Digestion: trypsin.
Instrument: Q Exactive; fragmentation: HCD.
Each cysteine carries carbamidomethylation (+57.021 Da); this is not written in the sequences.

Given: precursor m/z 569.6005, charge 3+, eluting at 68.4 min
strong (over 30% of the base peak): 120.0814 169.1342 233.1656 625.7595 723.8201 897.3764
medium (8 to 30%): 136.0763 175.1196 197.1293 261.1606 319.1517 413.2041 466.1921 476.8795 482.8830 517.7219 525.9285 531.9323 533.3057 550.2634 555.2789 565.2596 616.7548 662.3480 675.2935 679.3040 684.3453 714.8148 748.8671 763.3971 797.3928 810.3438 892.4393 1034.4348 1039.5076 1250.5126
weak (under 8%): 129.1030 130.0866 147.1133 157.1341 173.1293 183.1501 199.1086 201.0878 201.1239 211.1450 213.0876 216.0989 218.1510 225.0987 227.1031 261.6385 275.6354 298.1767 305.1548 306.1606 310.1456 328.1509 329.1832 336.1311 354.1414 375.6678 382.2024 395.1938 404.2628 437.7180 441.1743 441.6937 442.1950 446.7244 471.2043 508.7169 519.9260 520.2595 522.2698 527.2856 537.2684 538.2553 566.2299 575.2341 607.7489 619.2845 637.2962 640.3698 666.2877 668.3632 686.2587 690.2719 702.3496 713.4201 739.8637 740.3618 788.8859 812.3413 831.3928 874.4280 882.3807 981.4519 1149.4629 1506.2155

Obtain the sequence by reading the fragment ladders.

The precursor, m/z 569.6005 with charge state 3+, has neutral mass 1705.780 Da.

We read the y series from the C-terminus, starting from water plus a proton (19.018):
y1 175.1196: +156.1018 = R
y2 306.1606: +131.0410 = M
y3 466.1921: +160.0315 = C(+57.02)
y4 565.2596: +99.0675 = V
y5 679.3040: +114.0444 = N
y6 810.3438: +131.0398 = M
y7 897.3764: +87.0326 = S
y8 1034.4348: +137.0584 = H
y9 1149.4629: +115.0281 = D
y10 1250.5126: +101.0497 = T
Step from the final y ion to the whole peptide (MH+): 456.27 = a stretch of undetermined residues

Sequence with mass gaps: [456.27]TDHSMNVCMR.

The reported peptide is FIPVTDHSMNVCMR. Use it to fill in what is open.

- FIPV: calculated 456.274, observed 456.27
Calculated mass 1705.774 Da; observed 1705.780 Da.

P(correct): 0.99
Matched peaks: y1 175.1196 | y2 306.1606 | y3 466.1921 | y4 565.2596 | y5 679.3040 | y6 810.3438 | y7 897.3764 | y8 1034.4348 | y8^2 517.7219 | y9 1149.4629 | y9^2 575.2341 | y10 1250.5126 | y10^2 625.7595 | y11^2 675.2935 | y12^2 723.8201 | y12^3 482.8830 | b2 261.1606 | y8-18^2 508.7169 | y9-18^2 566.2299 | y10-18^2 616.7548 | y11-18^2 666.2877 | y12-18^2 714.8148 | a2 233.1656 | PV-28 internal 169.1342 | VT-28 internal 173.1293 | IP-28 internal 183.1501 | PV internal 197.1293 | VT internal 201.1239 | IP internal 211.1450 | HS internal 225.0987 | PVT internal 298.1767 | TDH-18 internal 336.1311 | TDH internal 354.1414 | PVTD internal 413.2041 | TDHS internal 441.1743 | PVTDH internal 550.2634 | PVTDHS internal 637.2962 | immonium F 120.0814